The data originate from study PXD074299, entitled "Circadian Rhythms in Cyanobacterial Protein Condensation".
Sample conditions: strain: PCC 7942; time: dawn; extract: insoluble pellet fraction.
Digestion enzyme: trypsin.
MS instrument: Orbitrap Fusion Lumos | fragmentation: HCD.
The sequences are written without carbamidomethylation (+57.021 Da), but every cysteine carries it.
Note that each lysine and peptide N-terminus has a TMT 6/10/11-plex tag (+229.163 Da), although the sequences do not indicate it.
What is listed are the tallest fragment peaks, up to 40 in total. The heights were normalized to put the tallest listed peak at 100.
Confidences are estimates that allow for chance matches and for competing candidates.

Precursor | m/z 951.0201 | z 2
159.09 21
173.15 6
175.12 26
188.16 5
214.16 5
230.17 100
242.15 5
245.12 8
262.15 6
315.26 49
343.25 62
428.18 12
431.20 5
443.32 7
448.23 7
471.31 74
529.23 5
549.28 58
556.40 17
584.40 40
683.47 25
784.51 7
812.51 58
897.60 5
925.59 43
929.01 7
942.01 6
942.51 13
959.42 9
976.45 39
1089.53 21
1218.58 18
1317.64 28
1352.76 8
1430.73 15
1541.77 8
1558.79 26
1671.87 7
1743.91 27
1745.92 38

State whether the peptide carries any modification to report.
No.

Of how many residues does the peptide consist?
14 residues in total.

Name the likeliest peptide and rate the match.
IQIVELPTNDTWSR (confidence 0.99)

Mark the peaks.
{"175.12": "y1", "262.15": "y2", "448.23": "y3", "549.28": "y4", "976.45": "y8", "1089.53": "y9", "1218.58": "y10", "1317.64": "y11", "1430.73": "y12", "1558.79": "y13", "343.25": "b1", "471.31": "b2", "584.40": "b3", "683.47": "b4", "812.51": "b5", "925.59": "b6", "1352.76": "b10", "245.12": "y2-NH3", "431.20": "y3-NH3", "959.42": "y8-NH3", "1541.77": "y13-NH3", "315.26": "a1", "443.32": "a2", "556.40": "a3", "784.51": "a5", "897.60": "a6", "942.01": "parent-H2O²⁺", "942.51": "parent-NH3²⁺", "214.16": "internal-QI-CO", "242.15": "internal-QI", "428.18": "internal-PTND", "529.23": "internal-PTNDT", "159.09": "immonium W", "230.17": "tag ion"}

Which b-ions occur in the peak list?
b1, b2, b3, b4, b5, b6 and b10.

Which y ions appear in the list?
y1, y2, y3, y4, y8, y9, y10, y11, y12 and y13.

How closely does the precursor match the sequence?
theoretical_mz=951.0201; error=0.0 ppm.